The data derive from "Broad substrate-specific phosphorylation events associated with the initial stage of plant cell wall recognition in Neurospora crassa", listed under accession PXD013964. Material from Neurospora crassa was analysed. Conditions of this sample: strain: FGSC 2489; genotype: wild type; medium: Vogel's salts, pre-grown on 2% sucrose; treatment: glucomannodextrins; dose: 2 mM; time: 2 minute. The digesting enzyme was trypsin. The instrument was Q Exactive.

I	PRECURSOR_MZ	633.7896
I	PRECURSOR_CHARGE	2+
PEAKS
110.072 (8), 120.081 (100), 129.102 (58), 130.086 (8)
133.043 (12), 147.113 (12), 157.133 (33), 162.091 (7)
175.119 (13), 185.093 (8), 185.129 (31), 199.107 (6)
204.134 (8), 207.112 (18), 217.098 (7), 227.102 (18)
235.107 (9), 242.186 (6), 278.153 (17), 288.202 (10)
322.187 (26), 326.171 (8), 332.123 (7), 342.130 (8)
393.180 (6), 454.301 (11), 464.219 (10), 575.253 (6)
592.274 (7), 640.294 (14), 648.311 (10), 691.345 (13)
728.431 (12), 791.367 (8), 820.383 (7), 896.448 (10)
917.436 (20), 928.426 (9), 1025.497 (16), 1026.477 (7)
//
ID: FSDPEVQADMK
How sure: 0.99
Monoisotopic mass: 1265.5598 Da | Error: +3.8 ppm | Intensity explained: 60% | From protein: Heat shock 70 kDa protein (hsps-1, Q01233) | Residues: 76-86
Labelled peaks: y1 at 147.113, y2 at 278.153, y3 at 393.180, y4 at 464.219, y5 at 592.274, y6 at 691.345, y7 at 820.383, y8 at 917.436, b2 at 235.107, y1-H2O at 129.102, y1-NH3 at 130.086, y5-NH3 at 575.253, b2-H2O at 217.098, b3-H2O at 332.123, a2 at 207.112, PE-CO internal at 199.107, PE internal at 227.102, PEV internal at 326.171, DPE internal at 342.130, PEVQAD internal at 640.294, imm F at 120.081